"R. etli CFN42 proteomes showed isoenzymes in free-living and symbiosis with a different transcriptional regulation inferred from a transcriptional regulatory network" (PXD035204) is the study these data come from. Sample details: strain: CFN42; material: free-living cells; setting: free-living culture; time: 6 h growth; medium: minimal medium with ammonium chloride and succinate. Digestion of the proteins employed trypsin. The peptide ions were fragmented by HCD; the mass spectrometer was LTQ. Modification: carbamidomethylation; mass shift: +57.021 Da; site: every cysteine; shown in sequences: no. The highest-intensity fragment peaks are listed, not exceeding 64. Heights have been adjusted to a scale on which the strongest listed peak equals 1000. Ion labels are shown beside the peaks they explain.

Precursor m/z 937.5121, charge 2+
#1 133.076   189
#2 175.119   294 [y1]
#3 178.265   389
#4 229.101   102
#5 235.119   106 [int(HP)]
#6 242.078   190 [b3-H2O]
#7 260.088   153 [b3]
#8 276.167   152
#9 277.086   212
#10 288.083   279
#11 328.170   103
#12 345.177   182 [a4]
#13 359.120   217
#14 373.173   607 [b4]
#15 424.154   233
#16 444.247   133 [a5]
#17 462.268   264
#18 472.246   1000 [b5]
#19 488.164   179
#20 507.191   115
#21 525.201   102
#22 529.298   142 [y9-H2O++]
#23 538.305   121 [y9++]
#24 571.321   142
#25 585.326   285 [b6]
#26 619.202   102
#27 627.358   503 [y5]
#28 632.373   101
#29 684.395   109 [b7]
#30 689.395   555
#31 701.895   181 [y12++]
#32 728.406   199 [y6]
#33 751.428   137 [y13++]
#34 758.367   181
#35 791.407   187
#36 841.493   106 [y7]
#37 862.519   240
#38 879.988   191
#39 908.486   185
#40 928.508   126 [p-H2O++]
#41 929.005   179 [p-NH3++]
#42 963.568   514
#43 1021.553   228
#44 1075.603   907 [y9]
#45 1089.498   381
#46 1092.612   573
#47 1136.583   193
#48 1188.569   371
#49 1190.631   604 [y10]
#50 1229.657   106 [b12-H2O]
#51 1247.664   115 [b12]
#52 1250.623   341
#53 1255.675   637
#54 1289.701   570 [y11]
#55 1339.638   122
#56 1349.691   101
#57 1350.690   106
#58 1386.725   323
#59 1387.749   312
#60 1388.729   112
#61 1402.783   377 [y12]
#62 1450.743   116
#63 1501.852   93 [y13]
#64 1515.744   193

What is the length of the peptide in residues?
Residue count: 17.

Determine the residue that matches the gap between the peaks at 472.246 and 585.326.
Spacing 113.080 -> leucine or isoleucine (L/I), residue mass 113.084.

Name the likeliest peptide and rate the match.
DSGLVIVDHPLTPVQQR (0.99)

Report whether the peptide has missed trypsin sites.
No missed sites.

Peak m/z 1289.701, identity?
m/z: 1289.701 | Ion: y11 | Description: the last 11 residues (VDHPLTPVQQR), charge 1+

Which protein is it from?
GTPase HflX (hflX, Q2K8U5), residues 78 to 94.

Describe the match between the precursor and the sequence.
With a calculated m/z of 937.5102, the error comes to +2.1 ppm.